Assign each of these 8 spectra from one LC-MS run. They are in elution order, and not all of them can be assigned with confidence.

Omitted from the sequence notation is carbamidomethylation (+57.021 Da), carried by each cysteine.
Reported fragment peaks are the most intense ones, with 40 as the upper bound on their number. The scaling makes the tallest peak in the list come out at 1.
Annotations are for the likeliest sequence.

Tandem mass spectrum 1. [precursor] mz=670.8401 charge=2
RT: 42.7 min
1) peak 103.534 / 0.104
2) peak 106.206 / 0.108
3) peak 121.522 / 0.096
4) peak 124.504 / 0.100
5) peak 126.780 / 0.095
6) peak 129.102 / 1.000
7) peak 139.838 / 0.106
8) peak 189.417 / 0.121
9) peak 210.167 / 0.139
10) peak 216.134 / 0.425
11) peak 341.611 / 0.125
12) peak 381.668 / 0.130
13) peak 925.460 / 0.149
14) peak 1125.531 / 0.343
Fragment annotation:
1125.531,y9
216.134,b2 +KS
129.102,y1-H2O
381.668,b6-H2O++
Interpretation: KSFQCELVMAK
Match confidence: 60%

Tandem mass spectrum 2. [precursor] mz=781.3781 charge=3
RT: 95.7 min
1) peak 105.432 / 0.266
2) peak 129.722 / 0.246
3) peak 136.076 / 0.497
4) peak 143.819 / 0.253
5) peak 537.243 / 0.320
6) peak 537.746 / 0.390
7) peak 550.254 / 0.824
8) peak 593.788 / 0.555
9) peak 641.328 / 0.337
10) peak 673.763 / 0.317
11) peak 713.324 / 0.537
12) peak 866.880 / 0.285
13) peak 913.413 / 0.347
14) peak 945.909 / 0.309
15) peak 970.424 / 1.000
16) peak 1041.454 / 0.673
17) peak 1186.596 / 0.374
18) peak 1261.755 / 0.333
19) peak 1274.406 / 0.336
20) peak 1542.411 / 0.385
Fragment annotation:
713.324,y7
913.413,y9 +AE
970.424,y10 +G
1041.454,y11 +A
550.254,b4
537.243,b9++
1186.596,b10 +I
593.788,b10++
641.328,b11-H2O++
136.076,Imm-Y
537.746,b9++ iso1
Interpretation: YKEEGHDTIILAGAEYGSGSSR at M+2
Match confidence: 90%
Chemical formula: C100H154N28O37 | Theoretical neutral mass: 2339.1030 Da | Backbone bonds with an ion: 7 of 21 | Residues the ladder does not order: Y1-E4, G5-I9, A14-E15, Y16-R22

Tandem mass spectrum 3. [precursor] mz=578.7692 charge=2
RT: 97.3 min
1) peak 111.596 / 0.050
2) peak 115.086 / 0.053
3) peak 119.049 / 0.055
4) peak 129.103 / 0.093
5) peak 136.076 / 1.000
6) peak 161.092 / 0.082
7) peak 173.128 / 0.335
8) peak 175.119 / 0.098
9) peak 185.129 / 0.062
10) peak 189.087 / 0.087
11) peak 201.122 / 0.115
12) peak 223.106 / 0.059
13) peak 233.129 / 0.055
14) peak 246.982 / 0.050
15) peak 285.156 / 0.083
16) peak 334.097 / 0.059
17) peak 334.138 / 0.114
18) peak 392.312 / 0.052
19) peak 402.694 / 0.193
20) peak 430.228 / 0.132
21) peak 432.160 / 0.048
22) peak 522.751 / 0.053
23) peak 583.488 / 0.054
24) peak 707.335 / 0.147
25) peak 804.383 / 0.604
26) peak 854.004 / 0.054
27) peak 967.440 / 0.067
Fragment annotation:
175.119,y1 +R
707.335,y5
804.383,y6 +P
402.694,y6++
967.440,y7 +Y
189.087,b2 +TS
334.138,b3-H2O
161.092,a2
136.076,Imm-Y
Interpretation: TSYPSCWVR at M+1
Match confidence: 99%
Chemical formula: C51H74N14O15S | Theoretical neutral mass: 1154.5179 Da | Backbone bonds with an ion: 4 of 8 | Residues the ladder does not order: T1-S2, S5-V8

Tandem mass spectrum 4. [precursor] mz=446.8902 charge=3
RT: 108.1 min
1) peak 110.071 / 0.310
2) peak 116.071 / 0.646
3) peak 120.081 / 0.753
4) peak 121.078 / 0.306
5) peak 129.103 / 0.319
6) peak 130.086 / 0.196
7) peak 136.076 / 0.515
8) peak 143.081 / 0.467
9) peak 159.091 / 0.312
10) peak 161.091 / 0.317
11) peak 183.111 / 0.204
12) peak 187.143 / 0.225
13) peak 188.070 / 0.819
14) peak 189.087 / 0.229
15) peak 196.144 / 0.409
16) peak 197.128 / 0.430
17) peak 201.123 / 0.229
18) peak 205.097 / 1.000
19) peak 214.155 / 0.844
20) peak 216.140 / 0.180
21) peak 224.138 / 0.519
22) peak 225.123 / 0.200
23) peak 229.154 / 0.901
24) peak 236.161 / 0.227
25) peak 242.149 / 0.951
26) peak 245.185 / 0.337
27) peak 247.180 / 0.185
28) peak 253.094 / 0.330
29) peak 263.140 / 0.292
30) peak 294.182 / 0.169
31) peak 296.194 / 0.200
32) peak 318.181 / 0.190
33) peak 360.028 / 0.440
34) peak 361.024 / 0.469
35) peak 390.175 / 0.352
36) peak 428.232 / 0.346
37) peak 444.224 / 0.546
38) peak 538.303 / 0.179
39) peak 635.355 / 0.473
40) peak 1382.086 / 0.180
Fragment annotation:
294.182,y2 +FK
538.303,y4 +PF
635.355,y5 +P
318.181,y5++
444.224,y7++ +HD
189.087,b2 +ST
129.103,y1-H2O
130.086,y1-NH3
161.091,a2
110.071,Imm-H
120.081,Imm-F
136.076,Imm-Y
Interpretation: STYVHDPPFFK at M+1
Match confidence: 99%
Chemical formula: C65H88N14O17 | Theoretical neutral mass: 1336.6452 Da | Backbone bonds with an ion: 5 of 10 | Species: Physcomitrium patens | Residues the ladder does not order: S1-T2, Y3-V4, H5-D6, P8-F9, F10-K11

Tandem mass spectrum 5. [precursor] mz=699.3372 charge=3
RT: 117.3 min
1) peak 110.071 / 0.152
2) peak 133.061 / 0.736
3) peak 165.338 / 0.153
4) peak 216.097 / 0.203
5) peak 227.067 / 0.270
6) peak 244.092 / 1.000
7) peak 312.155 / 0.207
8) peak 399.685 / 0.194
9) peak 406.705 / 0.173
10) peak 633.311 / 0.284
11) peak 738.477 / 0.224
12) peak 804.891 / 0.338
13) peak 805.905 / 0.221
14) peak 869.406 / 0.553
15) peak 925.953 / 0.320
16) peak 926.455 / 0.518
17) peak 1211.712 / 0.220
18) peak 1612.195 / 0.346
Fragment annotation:
804.891,y14++
869.406,y15++ +E
925.953,y16++ +L
244.092,b2 +DQ
227.067,b2-NH3
216.097,a2
926.455,y16++ iso1
Interpretation: DQLETLIESDKESSQSER at M+2
Match confidence: 60%

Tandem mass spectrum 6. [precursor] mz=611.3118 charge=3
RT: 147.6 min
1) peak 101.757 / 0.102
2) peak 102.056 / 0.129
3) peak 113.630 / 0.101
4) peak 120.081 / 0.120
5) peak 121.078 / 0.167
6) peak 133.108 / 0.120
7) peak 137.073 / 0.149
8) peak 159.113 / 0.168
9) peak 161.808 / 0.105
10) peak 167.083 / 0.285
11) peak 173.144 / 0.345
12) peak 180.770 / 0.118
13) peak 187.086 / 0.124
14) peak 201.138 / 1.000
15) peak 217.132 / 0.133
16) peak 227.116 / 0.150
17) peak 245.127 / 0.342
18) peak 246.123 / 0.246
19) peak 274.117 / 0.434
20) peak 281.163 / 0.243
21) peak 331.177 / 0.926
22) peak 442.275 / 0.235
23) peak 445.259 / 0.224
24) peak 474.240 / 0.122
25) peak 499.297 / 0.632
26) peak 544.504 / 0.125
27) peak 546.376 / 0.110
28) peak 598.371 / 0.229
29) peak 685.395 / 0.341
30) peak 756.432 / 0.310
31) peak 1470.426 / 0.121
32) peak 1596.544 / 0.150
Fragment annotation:
442.275,y4
499.297,y5 +G
685.395,y7 +SV
756.432,y8 +A
274.117,b2 +SW
246.123,a2
102.056,Imm-E
Interpretation: SWATSSVEEVASVGPGIR
Match confidence: 90%
Chemical formula: C79H126N22O28 | Theoretical neutral mass: 1830.9112 Da | Backbone bonds with an ion: 5 of 17 | Peptide ends: one end was not made by the enzyme | Residues the ladder does not order: S1-W2, A3-V10, S12-V13, P15-R18

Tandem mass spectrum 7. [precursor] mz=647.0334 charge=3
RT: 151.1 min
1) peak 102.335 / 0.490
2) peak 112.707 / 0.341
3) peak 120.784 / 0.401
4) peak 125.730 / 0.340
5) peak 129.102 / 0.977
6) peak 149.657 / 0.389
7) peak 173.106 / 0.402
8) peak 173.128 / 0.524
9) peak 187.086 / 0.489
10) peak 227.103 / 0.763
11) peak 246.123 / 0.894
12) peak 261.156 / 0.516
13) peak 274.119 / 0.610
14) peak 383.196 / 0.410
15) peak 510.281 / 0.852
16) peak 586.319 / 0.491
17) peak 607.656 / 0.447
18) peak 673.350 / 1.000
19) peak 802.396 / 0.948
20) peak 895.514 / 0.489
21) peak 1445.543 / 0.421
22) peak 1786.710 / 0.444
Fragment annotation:
261.156,y2 +NK
586.319,y5 +PEV
673.350,y6 +S
802.396,y7 +E
129.102,y1-H2O
Interpretation: IKLPESLELLESPEVNK at M+1
Match confidence: 90%
Chemical formula: C87H148N20O29 | Theoretical neutral mass: 1937.0721 Da | Backbone bonds with an ion: 4 of 16 | Species: Physcomitrium patens | Residues the ladder does not order: I1-L10, P13-V15, N16-K17

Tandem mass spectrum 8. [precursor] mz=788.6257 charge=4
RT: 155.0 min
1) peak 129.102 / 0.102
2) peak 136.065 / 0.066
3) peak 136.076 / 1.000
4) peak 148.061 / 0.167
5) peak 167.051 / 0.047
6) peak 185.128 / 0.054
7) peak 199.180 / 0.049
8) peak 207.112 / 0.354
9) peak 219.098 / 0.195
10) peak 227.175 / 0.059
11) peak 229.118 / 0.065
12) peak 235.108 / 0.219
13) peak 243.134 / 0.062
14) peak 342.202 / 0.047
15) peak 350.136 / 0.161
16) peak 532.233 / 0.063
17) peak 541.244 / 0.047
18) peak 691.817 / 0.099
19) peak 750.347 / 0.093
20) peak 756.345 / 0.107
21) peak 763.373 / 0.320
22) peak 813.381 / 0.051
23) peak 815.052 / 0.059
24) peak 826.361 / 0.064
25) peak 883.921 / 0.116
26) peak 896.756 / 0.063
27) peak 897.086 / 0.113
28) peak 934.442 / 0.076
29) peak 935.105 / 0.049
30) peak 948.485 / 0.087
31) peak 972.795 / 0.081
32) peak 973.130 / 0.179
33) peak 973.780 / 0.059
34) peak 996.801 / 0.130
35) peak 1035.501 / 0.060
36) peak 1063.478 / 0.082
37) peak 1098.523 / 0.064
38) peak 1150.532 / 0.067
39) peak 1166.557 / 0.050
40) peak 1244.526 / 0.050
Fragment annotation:
763.373,y6
948.485,y8 +GK
1150.532,y10 +DS
691.817,y12++ +TM
756.345,y13++ +E
883.921,y16++ +AAL
1166.557,y21++
896.756,y24+++ +LDQ
934.442,y25+++ +L
972.795,y26+++ +D
235.108,b2 +YA
350.136,b3 +D
207.112,a2
185.128,internal-LA
199.180,internal-LL-CO
227.175,internal-LL
229.118,internal-DL
243.134,internal-EL
342.202,internal-DLL
136.076,Imm-Y
897.086,y24+++ iso1
973.130,y26+++ iso1
Interpretation: YADLLDQHADELAALETMDSGKPYEQAR at M+1
Match confidence: 90%
Chemical formula: C135H208N36O49S | Theoretical neutral mass: 3149.4612 Da | Backbone bonds with an ion: 10 of 27 | Species: Physcomitrium patens | Residues the ladder does not order: Y1-A2, L5-Q7, H8-L12, A13-L15, T17-M18, D19-S20, G21-K22, P23-R28

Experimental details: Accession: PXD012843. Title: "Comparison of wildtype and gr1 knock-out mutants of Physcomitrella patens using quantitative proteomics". The sample analysed here came from Physcomitrium patens. Sample conditions: material: protonema; treatment: high light; time: 1 h; mixed genotypes: wild type background (plastid roGFP2 sensor line) and gr1 knockout. Enzymatic digestion was performed using trypsin. How were the spectra acquired? On Q Exactive, using HCD.